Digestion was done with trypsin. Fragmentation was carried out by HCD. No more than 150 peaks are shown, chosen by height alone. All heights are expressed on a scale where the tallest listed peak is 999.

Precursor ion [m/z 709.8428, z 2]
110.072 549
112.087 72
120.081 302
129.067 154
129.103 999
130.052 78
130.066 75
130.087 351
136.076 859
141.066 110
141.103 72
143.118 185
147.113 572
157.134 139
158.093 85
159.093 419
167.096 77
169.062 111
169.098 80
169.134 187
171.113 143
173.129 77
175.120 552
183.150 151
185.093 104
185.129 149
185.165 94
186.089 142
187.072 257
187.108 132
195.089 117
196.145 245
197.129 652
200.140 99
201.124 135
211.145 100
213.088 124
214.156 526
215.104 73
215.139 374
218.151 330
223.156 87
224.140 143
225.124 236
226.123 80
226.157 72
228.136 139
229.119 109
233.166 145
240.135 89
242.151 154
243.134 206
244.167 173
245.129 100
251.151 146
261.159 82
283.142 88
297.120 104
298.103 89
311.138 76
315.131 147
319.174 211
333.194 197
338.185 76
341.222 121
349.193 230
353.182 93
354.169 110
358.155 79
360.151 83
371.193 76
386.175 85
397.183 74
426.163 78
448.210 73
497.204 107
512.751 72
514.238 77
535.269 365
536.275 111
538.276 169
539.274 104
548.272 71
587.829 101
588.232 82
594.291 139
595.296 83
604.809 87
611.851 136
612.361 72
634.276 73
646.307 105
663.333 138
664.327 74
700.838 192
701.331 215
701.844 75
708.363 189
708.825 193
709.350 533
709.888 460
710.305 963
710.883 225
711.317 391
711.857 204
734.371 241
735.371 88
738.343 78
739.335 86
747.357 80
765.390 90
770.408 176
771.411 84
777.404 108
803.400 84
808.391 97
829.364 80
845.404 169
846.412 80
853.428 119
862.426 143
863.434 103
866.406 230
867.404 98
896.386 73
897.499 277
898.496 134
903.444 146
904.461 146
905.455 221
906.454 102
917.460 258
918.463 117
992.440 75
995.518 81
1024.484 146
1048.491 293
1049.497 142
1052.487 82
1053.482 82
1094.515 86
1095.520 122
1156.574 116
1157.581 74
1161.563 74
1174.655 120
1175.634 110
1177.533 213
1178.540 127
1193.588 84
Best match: QLEGEQAQWMAK, almost certain
Formula: C61H95N17O20S; Monoisotopic mass: 1417.6660 Da; Precursor error: +3.6 ppm; Bonds covered: 9 of 11; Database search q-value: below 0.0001; Stretches of unproven order: Q1-L2, G4-E5
Fragment annotation:
129.10	y1-H2O+
147.11	y1+
214.16	a2+
159.09	imm(W)
535.27	y4+
130.09	y1-NH3+
218.15	y2+
1048.49	y9+
734.37	y6+
225.12	b2-NH3+
349.19	y3+
866.41	b8-H2O+
701.33	prec-NH3++
1177.53	y10+
700.84	prec-H2O++
845.40	y7-NH3+
242.15	b2+
315.13	int(GEQ)
224.14	b2-H2O+
862.43	y7+
1049.50	y9+ iso1
663.33	y5+
201.12	y2-NH3+
1178.54	y10+ iso1
536.28	y4+ iso1
354.17	b3-NH3+
646.31	y5-NH3+
297.12	int(GEQ-H2O)
863.43	y7+ iso1
200.14	y2-H2O+
867.40	b8-H2O+ iso1
353.18	b3-H2O+
735.37	y6+ iso1
739.34	b7-NH3+
1052.49	b9-H2O+
1053.48	b9-H2O+ iso1
846.41	y7-NH3+ iso1
738.34	b7-H2O+
371.19	b3+